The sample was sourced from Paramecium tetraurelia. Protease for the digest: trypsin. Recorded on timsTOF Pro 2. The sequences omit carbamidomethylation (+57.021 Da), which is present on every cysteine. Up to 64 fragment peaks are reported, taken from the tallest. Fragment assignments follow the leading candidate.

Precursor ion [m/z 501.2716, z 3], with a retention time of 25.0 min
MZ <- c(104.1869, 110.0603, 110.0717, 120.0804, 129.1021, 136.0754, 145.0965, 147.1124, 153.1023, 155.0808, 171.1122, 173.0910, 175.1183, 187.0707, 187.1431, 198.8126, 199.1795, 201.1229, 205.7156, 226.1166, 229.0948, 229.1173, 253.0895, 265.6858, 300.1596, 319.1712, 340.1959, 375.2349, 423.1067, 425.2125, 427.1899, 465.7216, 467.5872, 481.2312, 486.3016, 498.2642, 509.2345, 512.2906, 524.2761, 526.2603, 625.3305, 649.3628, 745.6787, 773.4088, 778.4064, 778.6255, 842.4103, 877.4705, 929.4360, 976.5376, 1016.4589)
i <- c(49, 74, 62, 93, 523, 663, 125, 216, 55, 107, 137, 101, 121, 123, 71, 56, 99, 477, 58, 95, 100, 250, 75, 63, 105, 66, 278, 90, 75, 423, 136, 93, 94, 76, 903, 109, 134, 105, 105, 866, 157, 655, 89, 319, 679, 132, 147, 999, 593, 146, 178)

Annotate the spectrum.
147.11 y1 +K | 486.30 y4 +PNK | 649.36 y5 +Y | 778.41 y6 +Q[+0.9840] | 877.47 y7 +V | 976.54 y8 +V | 467.59 y13^3 | 427.19 b5 | 526.26 b6 +V | 625.33 b7 +V | 129.10 y1-H2O | 509.23 b6-NH3 | 171.11 a2 | 498.26 a6 | 155.08 int PG | 201.12 int VQ[+0.9840]-CO | 229.12 int VQ[+0.9840] | 340.20 int PNK | 425.21 int PGGNV | 136.08 immonium Y

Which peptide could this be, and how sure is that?
TPGGNVVVQ[+0.9840]YPNKK
ID confidence: 99%